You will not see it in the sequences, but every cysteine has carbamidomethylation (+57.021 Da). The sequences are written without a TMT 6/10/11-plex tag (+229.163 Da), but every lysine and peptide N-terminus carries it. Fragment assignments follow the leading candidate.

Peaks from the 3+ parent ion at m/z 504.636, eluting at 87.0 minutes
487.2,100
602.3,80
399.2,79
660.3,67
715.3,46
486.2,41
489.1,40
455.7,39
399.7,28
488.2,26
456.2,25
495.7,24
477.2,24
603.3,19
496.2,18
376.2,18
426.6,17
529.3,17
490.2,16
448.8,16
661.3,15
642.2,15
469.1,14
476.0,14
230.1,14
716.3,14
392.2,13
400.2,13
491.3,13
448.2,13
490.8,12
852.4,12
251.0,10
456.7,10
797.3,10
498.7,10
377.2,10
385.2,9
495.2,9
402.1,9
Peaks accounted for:
402.1,y3+
489.1,y4+
602.3,y5+
715.3,y6+
852.4,y7+
426.6,y7++
529.3,b3+
660.3,b4+
797.3,b5+
399.2,b5++
455.7,b6++
498.7,precursor-H2O+++
490.2,y4+ iso1
603.3,y5+ iso1
661.3,b4+ iso1
716.3,y6+ iso1
Likeliest peptide: SVIMHLLSQVR (99%)
Mods: only the fixed ones
Theoretical neutral mass: 1510.8857 Da
Intensity explained: 50%
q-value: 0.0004
Residues whose order the peaks leave open: S1-I3, Q9-R11

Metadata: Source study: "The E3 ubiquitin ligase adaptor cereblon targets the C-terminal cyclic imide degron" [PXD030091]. Species listed for the study: Homo sapiens and Bos taurus. The sample: strain: MM.1S; material: cells. Digestion was done with trypsin. Mass spectrometer Orbitrap Fusion Lumos, fragmentation CID. Low-resolution MS/MS; allow 0.5 m/z on fragment masses.